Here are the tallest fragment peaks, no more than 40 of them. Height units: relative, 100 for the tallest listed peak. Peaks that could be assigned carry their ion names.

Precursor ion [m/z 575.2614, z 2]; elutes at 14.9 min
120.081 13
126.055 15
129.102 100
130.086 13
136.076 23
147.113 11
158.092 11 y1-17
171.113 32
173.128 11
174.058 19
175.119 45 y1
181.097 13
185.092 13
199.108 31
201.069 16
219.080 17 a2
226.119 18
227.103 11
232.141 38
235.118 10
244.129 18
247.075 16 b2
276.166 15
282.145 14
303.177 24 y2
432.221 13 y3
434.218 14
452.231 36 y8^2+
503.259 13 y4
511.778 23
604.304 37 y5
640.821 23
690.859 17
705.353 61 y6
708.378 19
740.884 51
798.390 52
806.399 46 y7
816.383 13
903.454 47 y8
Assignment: MDPTTTAEQR
Estimated confidence: 0.99
Mods: none; Molecular formula: C45H76N14O19S; Calculated monoisotopic mass: 1148.5132 Da; Precursor error: -4.3 ppm; Explained intensity: 36%; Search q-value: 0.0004; Source protein: Carnitine O-palmitoyltransferase 1, liver isoform (Cpt1a, P97742); Location: 620-629; Protein's organism: Mus musculus; Observed mass: 1148.508 Da; Stretches of unproven order: M1-D2

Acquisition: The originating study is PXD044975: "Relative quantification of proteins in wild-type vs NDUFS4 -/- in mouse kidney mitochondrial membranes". The sample analysed here came from Mus musculus. Kidney mitochondrial membranes (20 µg) digested with trypsin in 0.5% deoxycholate for 48 h; deoxycholate removed by ethyl acetate extraction; nano C18 reverse-phase LC, 84 min gradient; Q Exactive Plus, HCD top-10 DDA, label-free. Sample details: material: kidney mitochondrial membranes; genotype: Ndufs4 knockout (-/-); health: Leigh syndrome model; time: age 4-5 weeks. Cleaved with trypsin. Fragmentation was done with HCD.